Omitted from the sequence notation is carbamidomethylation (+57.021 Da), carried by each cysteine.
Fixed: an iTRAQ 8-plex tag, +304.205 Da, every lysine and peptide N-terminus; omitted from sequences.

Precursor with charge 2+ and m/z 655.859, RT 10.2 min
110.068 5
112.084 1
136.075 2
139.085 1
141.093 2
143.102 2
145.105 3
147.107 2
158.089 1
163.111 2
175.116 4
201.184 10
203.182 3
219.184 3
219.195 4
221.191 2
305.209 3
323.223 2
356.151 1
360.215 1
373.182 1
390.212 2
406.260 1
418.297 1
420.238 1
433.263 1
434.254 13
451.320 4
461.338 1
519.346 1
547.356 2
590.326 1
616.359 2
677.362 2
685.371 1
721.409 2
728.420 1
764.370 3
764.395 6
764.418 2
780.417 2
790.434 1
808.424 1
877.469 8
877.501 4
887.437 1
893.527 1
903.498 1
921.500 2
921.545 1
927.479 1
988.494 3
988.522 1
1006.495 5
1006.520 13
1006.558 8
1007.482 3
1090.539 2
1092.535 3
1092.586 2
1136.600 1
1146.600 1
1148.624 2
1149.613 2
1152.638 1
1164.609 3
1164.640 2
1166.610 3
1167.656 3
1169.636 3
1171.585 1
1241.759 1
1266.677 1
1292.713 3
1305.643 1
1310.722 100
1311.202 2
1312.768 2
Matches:
1. EISSSLTNR	0.99
Intensity explained: 49%; Bond coverage: 7 of 8; Order not shown by the fragments: T7-N8
What each peak is: y1 +R = 175.116, y3 +TN = 390.212, y5 +SL = 590.326, y6 +S = 677.362, y7 +S = 764.395, y8 +I = 877.469, b1 +E = 434.254, b4 +ISS = 721.409, b5 +S = 808.424, b8 +LTN = 1136.600, y3-NH3 = 373.182, b3-H2O = 616.359, b5-H2O = 790.434, b6-H2O = 903.498, a1 = 406.260, a2 = 519.346, prec = 1310.722

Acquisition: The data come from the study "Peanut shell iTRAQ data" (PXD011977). Species: Arachis hypogaea. Sample conditions: run type: fraction series; material: shell; extract: high-pH reversed-phase peptide fraction; itraq channels: mixed treatment conditions. Enzyme: trypsin. Acquisition was done on TripleTOF 5600.